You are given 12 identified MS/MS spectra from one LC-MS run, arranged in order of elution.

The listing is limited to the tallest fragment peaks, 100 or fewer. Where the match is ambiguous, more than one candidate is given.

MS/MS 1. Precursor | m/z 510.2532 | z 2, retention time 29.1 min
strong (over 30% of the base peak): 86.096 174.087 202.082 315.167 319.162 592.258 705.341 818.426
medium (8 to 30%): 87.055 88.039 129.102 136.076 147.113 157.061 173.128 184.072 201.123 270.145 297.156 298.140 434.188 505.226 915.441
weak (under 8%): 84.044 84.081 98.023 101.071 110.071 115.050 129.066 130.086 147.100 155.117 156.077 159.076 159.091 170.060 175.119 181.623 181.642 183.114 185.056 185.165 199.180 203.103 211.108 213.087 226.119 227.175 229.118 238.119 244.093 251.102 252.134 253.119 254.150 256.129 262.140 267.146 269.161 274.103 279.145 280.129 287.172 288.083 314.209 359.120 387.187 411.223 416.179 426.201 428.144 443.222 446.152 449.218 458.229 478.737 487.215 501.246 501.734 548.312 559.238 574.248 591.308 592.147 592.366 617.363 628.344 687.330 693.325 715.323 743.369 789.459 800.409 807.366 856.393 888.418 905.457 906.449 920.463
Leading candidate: NSLLSADGDK - 99%
Precursor error: -1.2 ppm; Share of listed intensity explained: 77%
Identified fragments: 705.341 is y7; 592.258 is y6; 86.096 is immonium L/I; 319.162 is y3; 202.082 is b2; 818.426 is y8; 174.087 is a2; 315.167 is b3; 505.226 is y5; 297.156 is b3-H2O; 173.128 is SL-CO internal; 434.188 is y4; 88.039 is immonium D; 87.055 is a1; 147.113 is y1; 298.140 is b3-NH3; 201.123 is SL internal; 129.102 is y1-H2O; 184.072 is b2-H2O; 687.330 is y7-H2O; 262.140 is y2; 905.457 is y9; 84.081 is immonium K-NH3; 199.180 is LL-CO internal; 130.086 is y1-NH3; 574.248 is y6-H2O; 287.172 is a3; 288.083 is DGD internal; 359.120 is ADGD internal; 227.175 is LL internal; 253.119 is y5++; 501.246 is p-H2O++; 159.076 is SA internal; 183.114 is SL-H2O internal; 387.187 is LSAD internal; 800.409 is y8-H2O; 274.103 is SAD internal; 487.215 is y5-H2O; 185.056 is b2-NH3; 314.209 is SLL internal; 416.179 is y4-H2O; 244.093 is ADG internal; 411.223 is b4-NH3

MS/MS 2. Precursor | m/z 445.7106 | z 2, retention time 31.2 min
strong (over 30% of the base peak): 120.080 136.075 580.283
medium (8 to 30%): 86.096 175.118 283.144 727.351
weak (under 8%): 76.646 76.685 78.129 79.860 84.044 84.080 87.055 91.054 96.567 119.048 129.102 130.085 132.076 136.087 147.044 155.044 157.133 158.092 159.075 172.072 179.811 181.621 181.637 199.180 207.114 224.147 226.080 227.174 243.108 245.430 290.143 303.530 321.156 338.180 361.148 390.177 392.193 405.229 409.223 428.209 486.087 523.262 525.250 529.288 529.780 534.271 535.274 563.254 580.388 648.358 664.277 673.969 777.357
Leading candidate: YFGNAYR - 99%
Precursor error: -1.8 ppm; Share of listed intensity explained: 74%
Identified fragments: 136.075 is immonium Y; 580.283 is y5; 120.080 is immonium F; 283.144 is a2; 727.351 is y6; 175.118 is y1; 321.156 is y2-NH3; 243.108 is GNA internal; 523.262 is y4; 563.254 is y5-NH3; 158.092 is y1-NH3; 392.193 is y3-NH3; 409.223 is y3; 338.180 is y2; 172.072 is GN internal; 87.055 is immonium N; 390.177 is FGNA internal

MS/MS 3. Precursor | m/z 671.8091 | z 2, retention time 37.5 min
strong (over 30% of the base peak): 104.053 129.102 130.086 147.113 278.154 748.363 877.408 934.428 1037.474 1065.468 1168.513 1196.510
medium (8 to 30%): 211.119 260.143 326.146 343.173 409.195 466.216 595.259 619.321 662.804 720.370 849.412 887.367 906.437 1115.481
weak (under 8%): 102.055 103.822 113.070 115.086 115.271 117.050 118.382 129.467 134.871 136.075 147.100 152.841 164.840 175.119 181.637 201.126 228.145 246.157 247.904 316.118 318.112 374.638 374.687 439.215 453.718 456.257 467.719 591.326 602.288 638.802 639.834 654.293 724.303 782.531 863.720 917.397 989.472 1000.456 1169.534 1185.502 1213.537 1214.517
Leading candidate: ARDIYEEGMMK - 99%
Precursor error: -1.5 ppm; Share of listed intensity explained: 89%
Identified fragments: 934.428 is b8; 1065.468 is b9; 1037.474 is a9; 278.154 is y2; 147.113 is y1; 1168.513 is a10; 104.053 is immonium M; 129.102 is y1-H2O; 748.363 is b6; 1196.510 is b10; 877.408 is b7; 130.086 is y1-NH3; 466.216 is y4; 619.321 is b5; 595.259 is y5; 849.412 is a7; 343.173 is b3; 260.143 is y2-H2O; 887.367 is y7; 326.146 is b3-NH3; 409.195 is y3; 906.437 is a8; 211.119 is b2-NH3; 720.370 is a6; 662.804 is p-H2O++; 1115.481 is y9; 228.145 is b2; 456.257 is b4; 467.719 is b8++; 1000.456 is y8; 136.075 is immonium Y; 591.326 is a5; 724.303 is y6; 102.055 is immonium E; 374.687 is b6++; 917.397 is b8-NH3; 318.112 is EGM internal; 316.118 is EEG internal

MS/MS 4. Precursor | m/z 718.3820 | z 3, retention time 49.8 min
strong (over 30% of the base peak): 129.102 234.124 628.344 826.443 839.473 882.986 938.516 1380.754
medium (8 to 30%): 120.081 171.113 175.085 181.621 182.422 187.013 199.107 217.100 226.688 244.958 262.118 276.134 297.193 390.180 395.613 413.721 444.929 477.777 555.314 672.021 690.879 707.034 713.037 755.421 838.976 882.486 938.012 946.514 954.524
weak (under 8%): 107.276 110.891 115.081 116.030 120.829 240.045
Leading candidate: NFQSPAKPLTDKPTPELNR - 90%
Precursor error: -1.6 ppm; Share of listed intensity explained: 67%
Identified fragments: 826.443 is y7; 234.124 is a2; 938.516 is y17-NH3++ iso1; 882.986 is y16++ iso1; 628.344 is y5; 1380.754 is y12; 690.879 is y12++; 882.486 is y16++; 938.012 is y17-NH3++; 838.976 is y15++; 297.193 is PAK internal; 262.118 is b2; 390.180 is b3; 555.314 is PLTDK internal; 954.524 is y8; 171.113 is PT-CO internal; 413.721 is y7++; 120.081 is immonium F; 477.777 is y8++; 276.134 is FQ internal; 946.514 is y17++; 199.107 is PT internal

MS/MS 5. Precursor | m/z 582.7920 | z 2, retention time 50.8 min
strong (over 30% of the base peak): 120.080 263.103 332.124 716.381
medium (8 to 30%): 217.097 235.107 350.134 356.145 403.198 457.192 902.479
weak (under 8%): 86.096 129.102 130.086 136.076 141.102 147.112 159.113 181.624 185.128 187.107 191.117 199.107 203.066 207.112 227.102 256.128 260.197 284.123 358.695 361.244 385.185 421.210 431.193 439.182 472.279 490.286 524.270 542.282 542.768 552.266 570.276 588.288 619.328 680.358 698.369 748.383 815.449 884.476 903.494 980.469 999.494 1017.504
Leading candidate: FDSVPEETLK - 99%
Precursor error: -1.3 ppm; Share of listed intensity explained: 84%
Identified fragments: 716.381 is y6; 120.080 is immonium F; 332.124 is b3-H2O; 263.103 is b2; 350.134 is b3; 902.479 is y8; 235.107 is a2; 356.145 is PEE internal; 457.192 is PEET internal; 490.286 is y4; 1017.504 is y9; 358.695 is y6++; 361.244 is y3; 159.113 is SV-CO internal; 815.449 is y7; 570.276 is PEETL internal; 227.102 is PE internal; 698.369 is y6-H2O; 431.193 is b4-H2O; 619.328 is y5; 129.102 is y1-H2O; 147.112 is y1; 86.096 is immonium L/I; 203.066 is DS internal; 260.197 is y2; 884.476 is y8-H2O; 472.279 is y4-H2O; 999.494 is y9-H2O; 187.107 is SV internal; 130.086 is y1-NH3; 199.107 is PE-CO internal

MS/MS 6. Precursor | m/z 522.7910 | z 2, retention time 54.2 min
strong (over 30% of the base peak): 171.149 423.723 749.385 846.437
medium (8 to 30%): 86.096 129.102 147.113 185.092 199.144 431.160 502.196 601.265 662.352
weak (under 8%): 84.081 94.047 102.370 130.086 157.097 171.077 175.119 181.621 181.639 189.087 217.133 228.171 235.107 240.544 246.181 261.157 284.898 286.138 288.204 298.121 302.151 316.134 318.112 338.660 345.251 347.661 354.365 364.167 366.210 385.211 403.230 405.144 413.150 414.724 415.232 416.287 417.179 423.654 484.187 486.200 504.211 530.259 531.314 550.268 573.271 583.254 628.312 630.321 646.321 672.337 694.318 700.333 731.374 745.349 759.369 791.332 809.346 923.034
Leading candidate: VVPSMDAVVK - 99%
Precursor error: -1.0 ppm; Share of listed intensity explained: 80%
Identified fragments: 423.723 is y8++; 171.149 is a2; 846.437 is y8; 749.385 is y7; 601.265 is PSMDAV internal; 662.352 is y6; 199.144 is b2; 502.196 is PSMDA internal; 147.113 is y1; 431.160 is PSMD internal; 129.102 is y1-H2O; 185.092 is PS internal; 157.097 is PS-CO internal; 416.287 is y4; 246.181 is y2; 700.333 is b7; 531.314 is y5; 405.144 is SMDA internal; 84.081 is immonium K-NH3; 130.086 is y1-NH3; 417.179 is MDAV internal; 385.211 is DAVV internal; 345.251 is y3; 298.121 is PSM-H2O internal; 672.337 is a7; 228.171 is y2-H2O; 316.134 is PSM internal; 318.112 is MDA internal; 731.374 is y7-H2O; 286.138 is DAV internal

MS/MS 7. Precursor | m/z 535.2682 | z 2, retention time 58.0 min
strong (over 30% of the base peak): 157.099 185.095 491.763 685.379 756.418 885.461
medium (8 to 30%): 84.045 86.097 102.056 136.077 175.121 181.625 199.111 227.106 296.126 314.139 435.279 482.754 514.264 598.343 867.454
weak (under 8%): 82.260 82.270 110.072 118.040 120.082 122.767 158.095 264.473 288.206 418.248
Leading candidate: SPEASYFLR - 99%
Precursor error: -2.0 ppm; Share of listed intensity explained: 90%
Identified fragments: 756.418 is y6; 885.461 is y7; 685.379 is y5; 157.099 is a2; 491.763 is y8++; 185.095 is b2; 314.139 is b3; 227.106 is PE internal; 598.343 is y4; 199.111 is PE-CO internal; 867.454 is y7-H2O; 435.279 is y3; 175.121 is y1; 86.097 is immonium L/I; 136.077 is immonium Y; 102.056 is immonium E; 296.126 is b3-H2O; 482.754 is y8-H2O++; 84.045 is immonium E-H2O; 158.095 is y1-NH3; 120.082 is immonium F; 418.248 is y3-NH3; 288.206 is y2

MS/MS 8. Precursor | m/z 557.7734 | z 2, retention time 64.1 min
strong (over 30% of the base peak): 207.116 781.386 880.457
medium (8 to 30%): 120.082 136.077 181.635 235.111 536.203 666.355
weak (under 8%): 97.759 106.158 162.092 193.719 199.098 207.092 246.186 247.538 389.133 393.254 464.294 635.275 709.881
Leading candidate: SFVDSDAFVK - 99%
Precursor error: -1.8 ppm; Share of listed intensity explained: 75%
Identified fragments: 207.116 is a2; 880.457 is y8; 781.386 is y7; 235.111 is b2; 120.082 is immonium F; 666.355 is y6; 464.294 is y4; 393.254 is y3; 246.186 is y2

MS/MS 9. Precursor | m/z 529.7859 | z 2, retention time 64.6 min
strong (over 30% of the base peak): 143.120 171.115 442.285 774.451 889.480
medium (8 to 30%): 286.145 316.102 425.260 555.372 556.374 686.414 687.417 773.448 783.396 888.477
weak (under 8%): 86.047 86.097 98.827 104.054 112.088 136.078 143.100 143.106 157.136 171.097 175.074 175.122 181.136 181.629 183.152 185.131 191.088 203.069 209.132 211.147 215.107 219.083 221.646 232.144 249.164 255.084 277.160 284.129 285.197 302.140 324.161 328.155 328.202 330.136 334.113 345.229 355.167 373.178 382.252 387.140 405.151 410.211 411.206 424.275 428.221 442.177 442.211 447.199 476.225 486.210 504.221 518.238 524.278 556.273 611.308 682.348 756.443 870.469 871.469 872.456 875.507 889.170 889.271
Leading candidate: VTMDGIPIGR - 99%
Precursor error: -1.7 ppm; Share of listed intensity explained: 24%
Identified fragments: 442.285 is y4; 555.372 is y5; 286.145 is DGI internal; 425.260 is y4-NH3; 175.122 is y1; 86.097 is immonium L/I; 104.054 is immonium M; 232.144 is y2; 486.210 is b5-H2O; 405.151 is TMDG internal; 504.221 is b5; 447.199 is b4; 424.275 is y4-H2O; 345.229 is y3; 476.225 is a5; 328.202 is y3-NH3; 112.088 is immonium R-NH3
Probable second peptide in the scan: YLTASAMFR, 2+, precursor 530.27. Ions: 277.160 is b2; 524.278 is y4; 611.308 is y5; 682.348 is y6; 783.396 is y7

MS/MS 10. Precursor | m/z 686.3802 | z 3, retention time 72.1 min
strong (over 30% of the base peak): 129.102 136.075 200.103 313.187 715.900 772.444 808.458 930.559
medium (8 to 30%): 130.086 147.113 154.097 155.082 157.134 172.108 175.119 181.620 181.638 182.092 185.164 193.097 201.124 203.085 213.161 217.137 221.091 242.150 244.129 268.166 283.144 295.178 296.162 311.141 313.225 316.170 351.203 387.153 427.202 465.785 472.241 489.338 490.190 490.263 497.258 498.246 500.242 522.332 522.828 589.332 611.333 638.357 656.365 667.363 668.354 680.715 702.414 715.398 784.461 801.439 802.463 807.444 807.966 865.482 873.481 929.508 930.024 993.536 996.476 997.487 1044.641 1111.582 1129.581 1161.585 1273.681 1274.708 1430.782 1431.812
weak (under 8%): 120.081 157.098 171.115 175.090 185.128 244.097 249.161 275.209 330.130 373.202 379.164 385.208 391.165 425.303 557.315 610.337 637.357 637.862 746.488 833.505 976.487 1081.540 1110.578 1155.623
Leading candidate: QAIMAIGVDDIPSKETLKK - 99%
Precursor error: -2.5 ppm; Share of listed intensity explained: 46%
Identified fragments: 930.559 is y8; 313.187 is b3; 129.102 is y1-H2O; 200.103 is b2; 656.365 is PSKETL internal; 427.202 is b4-NH3; 387.153 is GVDD internal; 465.785 is y8++; 316.170 is AIM internal; 172.108 is a2; 715.398 is y13++; 680.715 is p-NH3+++; 296.162 is b3-NH3; 996.476 is b10-H2O; 498.246 is b5-NH3; 807.444 is y15++; 667.363 is b7-H2O; 182.092 is b2-H2O; 497.258 is b5-H2O; 147.113 is y1; 242.150 is AIG internal; 295.178 is b3-H2O; 611.333 is b6-NH3; 668.354 is b7-NH3; 489.338 is y4; 1273.681 is y11; 130.086 is y1-NH3; 522.332 is y9++; 929.508 is y17++; 275.209 is y2; 330.130 is VDD internal; 833.505 is y7; 637.862 is y11++ iso1; 637.357 is y11++; 746.488 is y6; 385.208 is IGVD internal; 610.337 is b6-H2O

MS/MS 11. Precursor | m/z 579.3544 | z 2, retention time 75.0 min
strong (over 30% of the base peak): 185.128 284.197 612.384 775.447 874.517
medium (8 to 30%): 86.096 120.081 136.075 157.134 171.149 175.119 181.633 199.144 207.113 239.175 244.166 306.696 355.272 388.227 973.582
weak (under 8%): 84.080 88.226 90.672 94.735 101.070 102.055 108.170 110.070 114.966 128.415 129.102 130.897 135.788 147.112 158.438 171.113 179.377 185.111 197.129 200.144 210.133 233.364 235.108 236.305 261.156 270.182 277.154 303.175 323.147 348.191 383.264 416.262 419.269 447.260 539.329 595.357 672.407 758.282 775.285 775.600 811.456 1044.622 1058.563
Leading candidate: LAVVYPVIQR - 99%
Precursor error: -2.2 ppm; Share of listed intensity explained: 72%
Identified fragments: 612.384 is y5; 775.447 is y6; 874.517 is y7; 185.128 is b2; 284.197 is b3; 973.582 is y8; 306.696 is y5++; 86.096 is immonium L/I; 157.134 is a2; 136.075 is immonium Y; 388.227 is y6++; 355.272 is a4; 175.119 is y1; 199.144 is VV internal; 171.149 is VV-CO internal; 197.129 is PV internal; 1044.622 is y9; 383.264 is b4; 171.113 is AV internal; 416.262 is y3; 303.175 is y2; 595.357 is y5-NH3; 270.182 is AVV internal; 101.070 is immonium Q

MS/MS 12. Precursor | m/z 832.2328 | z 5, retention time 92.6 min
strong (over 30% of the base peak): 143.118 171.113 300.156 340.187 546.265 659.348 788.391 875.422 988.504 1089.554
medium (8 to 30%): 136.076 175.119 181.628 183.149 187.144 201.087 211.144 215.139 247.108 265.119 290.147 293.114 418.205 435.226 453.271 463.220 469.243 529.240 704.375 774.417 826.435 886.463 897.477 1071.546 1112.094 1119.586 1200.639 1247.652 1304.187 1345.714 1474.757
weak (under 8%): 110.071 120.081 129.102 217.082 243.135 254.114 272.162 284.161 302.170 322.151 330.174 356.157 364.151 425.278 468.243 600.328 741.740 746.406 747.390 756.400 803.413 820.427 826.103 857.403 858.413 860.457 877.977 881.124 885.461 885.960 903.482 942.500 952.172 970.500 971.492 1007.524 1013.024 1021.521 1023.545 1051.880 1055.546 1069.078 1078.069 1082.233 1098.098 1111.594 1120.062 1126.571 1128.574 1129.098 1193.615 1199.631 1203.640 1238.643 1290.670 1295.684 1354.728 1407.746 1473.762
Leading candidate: VAEYPLELPSHPAEKPLESKPGSNLPSSITLSEIQQDR - 90%
Precursor error: -1.2 ppm; Share of listed intensity explained: 72%
Identified fragments: 875.422 is y7; 300.156 is b3; 171.113 is b2; 659.348 is y5; 546.265 is y4; 1089.554 is y9; 788.391 is y6; 143.118 is a2; 988.504 is y8; 340.187 is PLE internal; 175.119 is y1; 183.149 is PL-CO internal; 418.205 is y3; 211.144 is PL internal; 136.076 is immonium Y; 453.271 is PLEL internal; 435.226 is a4; 187.144 is IT-CO internal; 265.119 is y4-NH3++; 463.220 is b4; 469.243 is PGSNL internal; 529.240 is y4-NH3; 1474.757 is y13 iso1; 897.477 is b8-H2O; 1071.546 is y9-H2O; 201.087 is AE internal; 293.114 is EY internal; 1304.187 is y24-NH3++; 886.463 is y16-H2O++ iso2; 215.139 is IT internal; 290.147 is y2; 1473.762 is y13; 364.151 is AEY internal; 885.960 is y16-H2O++ iso1; 330.174 is y5++; 110.071 is immonium H; 356.157 is PGSN internal; 272.162 is a3; 217.082 is ES internal; 885.461 is y16-H2O++; 970.500 is y8-H2O; 243.135 is LE internal; 302.170 is SIT internal; 971.492 is y18++; 284.161 is SIT-H2O internal; 322.151 is PSH internal; 1023.545 is b29+++

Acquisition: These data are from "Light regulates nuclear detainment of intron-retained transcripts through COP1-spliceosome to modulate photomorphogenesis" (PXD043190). The sample is from Arabidopsis thaliana. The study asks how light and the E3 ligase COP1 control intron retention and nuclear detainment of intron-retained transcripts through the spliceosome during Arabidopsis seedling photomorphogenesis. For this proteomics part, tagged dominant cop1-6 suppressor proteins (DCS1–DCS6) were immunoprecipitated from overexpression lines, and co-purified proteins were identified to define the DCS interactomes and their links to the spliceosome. The sample: genotype: DCS3 overexpression (HA tag); treatment: immunoprecipitation bait DCS3 (HA tag). Digestion was done with trypsin. Spectra were recorded on Orbitrap Fusion using HCD fragmentation.